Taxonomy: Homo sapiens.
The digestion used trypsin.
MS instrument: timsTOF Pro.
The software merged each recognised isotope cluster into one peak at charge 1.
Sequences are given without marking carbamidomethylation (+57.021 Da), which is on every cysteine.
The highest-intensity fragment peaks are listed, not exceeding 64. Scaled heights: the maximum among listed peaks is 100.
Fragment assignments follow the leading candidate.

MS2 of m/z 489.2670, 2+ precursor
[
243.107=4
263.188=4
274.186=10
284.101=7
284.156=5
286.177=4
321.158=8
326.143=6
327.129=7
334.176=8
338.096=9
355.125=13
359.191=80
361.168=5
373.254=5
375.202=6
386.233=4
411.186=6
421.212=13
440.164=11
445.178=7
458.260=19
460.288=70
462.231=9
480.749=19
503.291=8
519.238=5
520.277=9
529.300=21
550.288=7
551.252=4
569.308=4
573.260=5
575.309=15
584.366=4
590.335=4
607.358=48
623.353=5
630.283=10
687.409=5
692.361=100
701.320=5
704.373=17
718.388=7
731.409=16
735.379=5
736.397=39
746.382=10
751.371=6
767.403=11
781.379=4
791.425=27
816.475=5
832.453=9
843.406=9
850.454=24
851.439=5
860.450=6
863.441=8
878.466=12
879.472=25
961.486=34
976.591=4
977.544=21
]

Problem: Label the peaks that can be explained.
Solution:
359.191,y3
458.260,y4
529.300,y5
692.361,y6
791.425,y7
878.466,y8
286.177,b3
520.277,b5
860.450,y8-H2O
480.749,prec-NH3++
334.176,int VYA
421.212,int SVYA

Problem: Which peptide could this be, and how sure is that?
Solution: VSVYAVPDK, probability 99%